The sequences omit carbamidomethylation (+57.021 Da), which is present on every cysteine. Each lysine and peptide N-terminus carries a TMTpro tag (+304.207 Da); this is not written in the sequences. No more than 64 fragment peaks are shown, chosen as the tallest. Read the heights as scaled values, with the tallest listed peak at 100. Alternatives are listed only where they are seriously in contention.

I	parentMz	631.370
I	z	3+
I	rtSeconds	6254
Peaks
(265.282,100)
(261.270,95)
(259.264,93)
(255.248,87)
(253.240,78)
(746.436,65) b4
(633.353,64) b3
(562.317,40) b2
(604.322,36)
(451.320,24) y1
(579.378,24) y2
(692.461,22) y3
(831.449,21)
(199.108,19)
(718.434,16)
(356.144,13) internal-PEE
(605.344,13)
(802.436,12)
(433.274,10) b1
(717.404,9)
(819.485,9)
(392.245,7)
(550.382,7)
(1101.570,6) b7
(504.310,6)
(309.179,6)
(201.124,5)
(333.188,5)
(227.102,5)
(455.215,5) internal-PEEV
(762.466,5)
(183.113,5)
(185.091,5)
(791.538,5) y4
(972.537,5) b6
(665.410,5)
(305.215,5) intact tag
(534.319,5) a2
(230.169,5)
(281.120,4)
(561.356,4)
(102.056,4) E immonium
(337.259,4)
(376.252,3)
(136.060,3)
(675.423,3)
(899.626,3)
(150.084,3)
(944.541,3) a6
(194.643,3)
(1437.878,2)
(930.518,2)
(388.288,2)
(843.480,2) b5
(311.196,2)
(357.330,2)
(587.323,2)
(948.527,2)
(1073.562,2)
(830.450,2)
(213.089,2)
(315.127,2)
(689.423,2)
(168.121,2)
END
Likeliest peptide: QEAIPEEVIQK [99%]
Mods: only the fixed ones
Formula: C72[13C]14H144N16[15N]4O26
Intensity explained: 30%
Bonds covered: 10 of 10

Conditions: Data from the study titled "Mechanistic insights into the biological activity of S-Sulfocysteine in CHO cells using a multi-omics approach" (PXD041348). Organism of origin: Cricetulus griseus. Enzyme: trypsin. MS/MS acquired on timsTOF Pro.